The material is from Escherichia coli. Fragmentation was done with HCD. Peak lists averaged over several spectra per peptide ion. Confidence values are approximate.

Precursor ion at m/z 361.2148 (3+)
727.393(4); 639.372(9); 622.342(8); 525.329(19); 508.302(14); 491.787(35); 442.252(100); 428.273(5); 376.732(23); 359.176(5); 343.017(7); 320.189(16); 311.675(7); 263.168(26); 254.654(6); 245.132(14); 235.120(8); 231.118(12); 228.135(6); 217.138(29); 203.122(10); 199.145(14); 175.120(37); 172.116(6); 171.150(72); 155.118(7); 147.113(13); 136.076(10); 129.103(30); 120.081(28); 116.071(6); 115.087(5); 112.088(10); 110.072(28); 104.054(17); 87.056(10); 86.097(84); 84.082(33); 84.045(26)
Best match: VVMLNPPRR [0.99]
Elemental formula: C47H84N16O11S
Explained intensity: 74%
Bonds covered: 7 of 8
Taxon: Escherichia coli
Order taken from the database: P7-R8
Assigned peaks:
727.393(4) "unknown"; 639.372(9) "y5"; 622.342(8) "y5-NH3"; 525.329(19) "y4"; 508.302(14) "y4-NH3"; 491.787(35) "y8 2+"; 442.252(100) "y7 2+"; 428.273(5) "y3"; 376.732(23) "y6 2+"; 359.176(5) "int(MLN)"; 343.017(7) "unknown"; 320.189(16) "y5 2+"; 311.675(7) "y5-NH3 2+"; 263.168(26) "y4 2+"; 254.654(6) "y4-NH3 2+"; 245.132(14) "int(ML)"; 235.120(8) "unknown"; 231.118(12) "int(VM)"; 228.135(6) "int(LN)"; 217.138(29) "int(ML-CO)"; 203.122(10) "int(VM-CO)"; 199.145(14) "b2"; 175.120(37) "y1"; 172.116(6) "unknown"; 171.150(72) "a2"; 155.118(7) "unknown"; 147.113(13) "unknown"; 136.076(10) "unknown"; 129.103(30) "unknown"; 120.081(28) "unknown"; 116.071(6) "unknown"; 115.087(5) "unknown"; 112.088(10) "immonium R-NH3"; 110.072(28) "unknown"; 104.054(17) "immonium M"; 87.056(10) "immonium N"; 86.097(84) "immonium L/I"; 84.082(33) "unknown"; 84.045(26) "unknown"